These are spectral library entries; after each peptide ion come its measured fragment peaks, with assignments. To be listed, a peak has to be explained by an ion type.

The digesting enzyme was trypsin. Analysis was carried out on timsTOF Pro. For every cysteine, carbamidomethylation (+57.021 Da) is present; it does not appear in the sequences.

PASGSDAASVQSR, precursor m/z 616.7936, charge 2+
* 347.114, 190 "internal-SGSD"
* 497.196, 248 "b6-H2O"
* 515.198, 299 "b6"
* 568.266, 424 "y12 2+"
* 576.304, 999 "y5"
* 607.783, 270 "precursor-H2O 2+"
* 608.286, 411 "precursor-NH3 2+"
* 647.337, 362 "y6"
* 718.387, 238 "y7"
* 833.420, 227 "y8"
* 920.441, 195 "y9"
* 959.456, 470 "y10-H2O"
* 977.464, 182 "y10"
* 1046.477, 324 "y11-H2O"
* 1064.483, 999 "y11"
* 1135.516, 407 "y12"
Reliability: 99%

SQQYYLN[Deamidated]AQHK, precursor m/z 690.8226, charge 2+
* 327.127, 173 "b3-NH3"
* 344.155, 302 "b3"
* 412.225, 154 "y3"
* 483.260, 436 "y4"
* 490.189, 199 "b4-NH3"
* 507.213, 215 "b4"
* 583.278, 356 "y9 2+"
* 598.285, 413 "y5"
* 670.272, 56 "b5"
* 711.369, 739 "y6"
* 874.432, 999 "y7"
* 969.416, 56 "b8"
* 1037.490, 690 "y8"
* 1148.526, 275 "y9-NH3"
* 1165.550, 268 "y9"
* 1166.551, 274 "y9 M+1"
Reliability: 99%

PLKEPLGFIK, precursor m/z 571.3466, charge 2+
* 415.229, 231 "internal-PLGF"
* 440.281, 231 "a4"
* 450.264, 153 "b4-H2O"
* 464.276, 337 "y4"
* 468.279, 237 "b4"
* 674.416, 977 "y6"
* 735.435, 328 "b7"
* 785.447, 172 "y7-H2O"
* 803.461, 939 "y7"
* 913.537, 203 "y8-H2O"
* 931.549, 999 "y8"
* 1027.624, 222 "y9-NH3"
* 1044.635, 556 "y9"
Reliability: 99%